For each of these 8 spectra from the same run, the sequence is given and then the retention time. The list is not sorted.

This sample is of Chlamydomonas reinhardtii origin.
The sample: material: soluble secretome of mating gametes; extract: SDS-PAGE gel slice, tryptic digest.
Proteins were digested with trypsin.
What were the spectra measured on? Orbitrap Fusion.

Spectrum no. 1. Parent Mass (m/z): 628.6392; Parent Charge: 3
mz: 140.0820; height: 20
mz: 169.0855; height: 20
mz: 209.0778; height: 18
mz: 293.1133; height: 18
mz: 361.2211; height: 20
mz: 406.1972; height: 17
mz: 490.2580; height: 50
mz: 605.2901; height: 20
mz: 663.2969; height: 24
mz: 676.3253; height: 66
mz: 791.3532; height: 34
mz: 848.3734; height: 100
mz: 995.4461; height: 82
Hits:
- EAAVYELIFGDADESVR (confidence 99%)
Interpreted peaks: 293.11 [int YE], 361.22 [y3], 406.20 [int YEL], 490.26 [y4], 605.29 [y5], 663.30 [b6], 676.33 [y6], 791.35 [y7], 848.37 [y8], 995.45 [y9]
tR = 134.9 min

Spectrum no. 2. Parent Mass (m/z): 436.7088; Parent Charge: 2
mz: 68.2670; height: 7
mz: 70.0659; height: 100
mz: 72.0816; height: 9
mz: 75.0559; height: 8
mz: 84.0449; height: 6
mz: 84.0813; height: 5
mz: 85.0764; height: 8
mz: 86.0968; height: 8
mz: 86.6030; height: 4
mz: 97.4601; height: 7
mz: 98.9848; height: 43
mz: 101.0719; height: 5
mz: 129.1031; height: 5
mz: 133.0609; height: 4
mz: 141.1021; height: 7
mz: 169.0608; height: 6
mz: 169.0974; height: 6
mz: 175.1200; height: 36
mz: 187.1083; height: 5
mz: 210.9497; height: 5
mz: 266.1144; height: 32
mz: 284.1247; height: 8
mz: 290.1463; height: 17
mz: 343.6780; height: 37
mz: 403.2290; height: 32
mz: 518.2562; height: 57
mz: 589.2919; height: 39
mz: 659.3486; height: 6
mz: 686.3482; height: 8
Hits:
- EGPADLDR (confidence 99%)
Interpreted peaks: 70.07 [Imm-P], 84.04 [Imm-E-H2O], 86.10 [Imm-L/I], 141.10 [int PA-CO], 169.06 [b2-H2O], 169.10 [int PA], 175.12 [y1], 266.11 [b3-H2O], 284.12 [b3], 290.15 [y2], 343.68 [y6++], 403.23 [y3], 518.26 [y4], 589.29 [y5], 686.35 [y6]
tR = 32.6 min

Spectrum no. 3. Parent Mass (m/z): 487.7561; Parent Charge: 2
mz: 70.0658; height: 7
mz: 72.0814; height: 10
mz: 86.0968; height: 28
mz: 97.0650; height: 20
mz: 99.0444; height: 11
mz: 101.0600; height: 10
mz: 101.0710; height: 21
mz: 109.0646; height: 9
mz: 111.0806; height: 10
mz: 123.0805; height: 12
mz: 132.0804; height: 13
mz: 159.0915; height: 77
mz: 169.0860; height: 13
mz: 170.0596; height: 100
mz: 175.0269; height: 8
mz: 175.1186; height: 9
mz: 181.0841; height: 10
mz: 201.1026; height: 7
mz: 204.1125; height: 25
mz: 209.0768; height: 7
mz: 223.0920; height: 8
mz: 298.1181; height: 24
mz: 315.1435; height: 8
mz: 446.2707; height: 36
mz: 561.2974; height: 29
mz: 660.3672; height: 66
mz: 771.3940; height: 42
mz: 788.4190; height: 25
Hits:
- WQVDSLAR (confidence 99%)
Interpreted peaks: 72.08 [Imm-V], 86.10 [Imm-L/I], 101.07 [Imm-Q], 159.09 [Imm-W], 175.12 [y1], 298.12 [b2-NH3], 315.14 [b2], 446.27 [y4], 561.30 [y5], 660.37 [y6], 771.39 [y7-NH3], 788.42 [y7]
tR = 72.2 min

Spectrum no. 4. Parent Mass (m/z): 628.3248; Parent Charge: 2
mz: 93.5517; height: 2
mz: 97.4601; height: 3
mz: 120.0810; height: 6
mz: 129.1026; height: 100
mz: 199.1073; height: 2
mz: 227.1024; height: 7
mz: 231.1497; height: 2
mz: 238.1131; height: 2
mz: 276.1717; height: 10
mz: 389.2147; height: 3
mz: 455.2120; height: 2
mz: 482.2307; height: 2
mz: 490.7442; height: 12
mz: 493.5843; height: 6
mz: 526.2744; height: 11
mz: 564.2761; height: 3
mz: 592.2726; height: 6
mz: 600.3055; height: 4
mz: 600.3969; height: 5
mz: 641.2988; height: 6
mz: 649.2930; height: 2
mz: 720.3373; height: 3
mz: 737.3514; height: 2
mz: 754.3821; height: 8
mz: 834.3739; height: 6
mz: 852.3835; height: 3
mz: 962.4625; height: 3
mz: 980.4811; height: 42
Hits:
- FKPEIDHGANK (confidence 99%)
Interpreted peaks: 120.08 [Imm-F], 129.10 [y1-H2O], 199.11 [int PE-CO], 227.10 [int PE], 276.17 [b2], 389.21 [y4], 455.21 [int PEID], 482.23 [y9-NH3++], 490.74 [y9++], 526.27 [y5], 592.27 [int PEIDH], 641.30 [y6], 649.29 [int PEIDHG], 754.38 [y7], 962.46 [y9-H2O], 980.48 [y9]
tR = 31.2 min

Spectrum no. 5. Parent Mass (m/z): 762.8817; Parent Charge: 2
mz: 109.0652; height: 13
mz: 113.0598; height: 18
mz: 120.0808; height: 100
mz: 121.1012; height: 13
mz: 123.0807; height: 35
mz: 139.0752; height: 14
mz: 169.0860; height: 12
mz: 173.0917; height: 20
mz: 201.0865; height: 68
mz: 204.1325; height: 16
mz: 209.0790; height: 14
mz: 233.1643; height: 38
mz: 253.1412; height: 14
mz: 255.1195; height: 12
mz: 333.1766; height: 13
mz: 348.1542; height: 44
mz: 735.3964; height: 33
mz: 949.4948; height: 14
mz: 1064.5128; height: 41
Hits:
- AEFIDDVAAFLEGK (confidence 99%)
Interpreted peaks: 120.08 [Imm-F], 173.09 [a2], 201.09 [b2], 204.13 [y2], 333.18 [y3], 348.15 [b3], 735.40 [y7], 949.49 [y9], 1064.51 [y10]
tR = 154.8 min

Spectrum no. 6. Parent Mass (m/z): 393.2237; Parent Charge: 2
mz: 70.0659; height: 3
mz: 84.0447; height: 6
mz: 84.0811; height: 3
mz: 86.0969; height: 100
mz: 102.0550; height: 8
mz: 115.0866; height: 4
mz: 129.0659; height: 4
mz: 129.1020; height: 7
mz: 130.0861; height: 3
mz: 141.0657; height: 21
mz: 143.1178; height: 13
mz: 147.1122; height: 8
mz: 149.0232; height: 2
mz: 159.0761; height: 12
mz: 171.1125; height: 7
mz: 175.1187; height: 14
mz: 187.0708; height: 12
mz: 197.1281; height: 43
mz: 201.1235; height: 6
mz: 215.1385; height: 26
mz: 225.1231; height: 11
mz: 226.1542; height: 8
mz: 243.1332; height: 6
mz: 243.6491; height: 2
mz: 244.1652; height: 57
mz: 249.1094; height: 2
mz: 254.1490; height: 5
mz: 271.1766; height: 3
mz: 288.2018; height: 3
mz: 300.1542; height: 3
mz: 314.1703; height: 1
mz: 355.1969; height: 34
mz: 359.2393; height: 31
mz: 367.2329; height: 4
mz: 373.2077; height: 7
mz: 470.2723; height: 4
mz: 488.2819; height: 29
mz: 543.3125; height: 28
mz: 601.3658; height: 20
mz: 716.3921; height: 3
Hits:
- ELGLEPK (confidence 99%)
Interpreted peaks: 70.07 [Imm-P], 84.04 [Imm-E-H2O], 84.08 [Imm-K-NH3], 86.10 [Imm-L/I], 102.06 [a1], 129.10 [y1-H2O], 130.09 [y1-NH3], 143.12 [int LG-CO], 147.11 [y1], 171.11 [int LG], 215.14 [a2], 225.12 [b2-H2O], 226.15 [y2-H2O], 243.13 [b2], 243.65 [y4++], 244.17 [y2], 300.15 [b3], 355.20 [y3-H2O], 373.21 [y3], 543.31 [y5]
Further peaks fit a co-eluting peptide: ADLEAIR, charge 2, m/z 394.22; its peaks: 175.12 [y1], 187.07 [b2], 288.20 [y2], 359.24 [y3], 488.28 [y4], 601.37 [y5], 716.39 [y6]
tR = 47.7 min

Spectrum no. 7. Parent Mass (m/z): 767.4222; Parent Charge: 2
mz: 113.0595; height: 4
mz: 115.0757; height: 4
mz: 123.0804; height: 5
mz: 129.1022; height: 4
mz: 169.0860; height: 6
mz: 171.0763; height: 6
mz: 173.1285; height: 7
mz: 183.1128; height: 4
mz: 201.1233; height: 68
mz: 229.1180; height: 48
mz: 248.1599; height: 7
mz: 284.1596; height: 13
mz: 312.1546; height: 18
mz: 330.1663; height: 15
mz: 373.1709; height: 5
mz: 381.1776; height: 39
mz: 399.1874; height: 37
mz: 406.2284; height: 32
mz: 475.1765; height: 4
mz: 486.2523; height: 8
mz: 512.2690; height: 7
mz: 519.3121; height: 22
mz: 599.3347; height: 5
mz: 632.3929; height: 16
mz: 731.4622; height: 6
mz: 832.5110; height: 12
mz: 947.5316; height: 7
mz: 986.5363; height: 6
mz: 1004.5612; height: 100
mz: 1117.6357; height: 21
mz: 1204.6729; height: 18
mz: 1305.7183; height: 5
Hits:
- DLTSIGDTVLISATK (confidence 99%)
Interpreted peaks: 129.10 [y1-H2O], 201.12 [a2], 229.12 [b2], 248.16 [y2], 312.15 [b3-H2O], 330.17 [b3], 373.17 [int SIGD], 399.19 [b4-H2O], 406.23 [y4], 512.27 [b5-H2O], 519.31 [y5], 632.39 [y6], 731.46 [y7], 832.51 [y8], 947.53 [y9], 986.54 [y10-H2O], 1004.56 [y10], 1117.64 [y11], 1204.67 [y12], 1305.72 [y13]
tR = 117.6 min

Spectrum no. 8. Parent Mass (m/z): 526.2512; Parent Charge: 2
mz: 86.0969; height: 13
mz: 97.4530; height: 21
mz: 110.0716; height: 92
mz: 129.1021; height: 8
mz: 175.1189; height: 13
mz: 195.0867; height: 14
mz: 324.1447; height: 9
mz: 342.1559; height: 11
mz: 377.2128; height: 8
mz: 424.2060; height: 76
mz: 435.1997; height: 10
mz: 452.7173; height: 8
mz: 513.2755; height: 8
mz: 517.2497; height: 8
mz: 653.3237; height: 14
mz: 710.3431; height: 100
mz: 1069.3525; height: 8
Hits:
- FGHGFETTR (confidence 99%)
Interpreted peaks: 110.07 [Imm-H], 175.12 [y1], 195.09 [int GH], 324.14 [b3-H2O], 342.16 [b3], 377.21 [y3], 424.21 [y7++], 452.72 [y8++], 517.25 [precursor-H2O++], 653.32 [y5], 710.34 [y6]
tR = 40.6 min